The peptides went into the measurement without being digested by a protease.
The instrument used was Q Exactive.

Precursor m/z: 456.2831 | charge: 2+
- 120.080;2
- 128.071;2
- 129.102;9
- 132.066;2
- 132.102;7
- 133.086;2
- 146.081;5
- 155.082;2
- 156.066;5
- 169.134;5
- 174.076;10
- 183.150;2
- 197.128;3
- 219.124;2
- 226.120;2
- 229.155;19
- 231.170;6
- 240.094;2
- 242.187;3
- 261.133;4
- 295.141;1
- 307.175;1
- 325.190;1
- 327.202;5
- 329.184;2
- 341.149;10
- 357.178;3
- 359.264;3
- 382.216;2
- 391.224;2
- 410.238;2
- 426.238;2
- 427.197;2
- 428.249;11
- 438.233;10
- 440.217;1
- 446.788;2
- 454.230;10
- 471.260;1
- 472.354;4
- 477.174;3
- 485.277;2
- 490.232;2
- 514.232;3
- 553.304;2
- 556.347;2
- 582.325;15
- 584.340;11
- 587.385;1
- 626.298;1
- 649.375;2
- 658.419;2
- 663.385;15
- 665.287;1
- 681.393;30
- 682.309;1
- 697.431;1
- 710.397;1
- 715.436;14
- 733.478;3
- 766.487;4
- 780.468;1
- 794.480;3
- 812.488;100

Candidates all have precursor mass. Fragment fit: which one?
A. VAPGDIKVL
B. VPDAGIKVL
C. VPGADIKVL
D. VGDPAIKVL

C, VPGADIKVL. Count the b and y ions that match: 11 for A, 11 for B, 14 for C and 9 for D.

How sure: firm, 99%
Interpreted peaks: 132.102 = y1 | 155.082 = int PG | 169.134 = a2 | 197.128 = b2 | 226.120 = int PGA | 231.170 = y2 | 242.187 = int IK | 307.175 = b4-H2O | 325.190 = b4 | 341.149 = int PGAD | 357.178 = int GADI | 359.264 = y3 | 382.216 = b8-NH3^2 | 428.249 = int ADIK | 440.217 = b5 | 454.230 = int PGADI | 472.354 = y4 | 553.304 = b6 | 582.325 = int PGADIK | 587.385 = y5 | 658.419 = y6 | 663.385 = b7-H2O | 681.393 = b7 | 697.431 = y7-H2O | 715.436 = y7 | 780.468 = b8 | 794.480 = y8-H2O | 812.488 = y8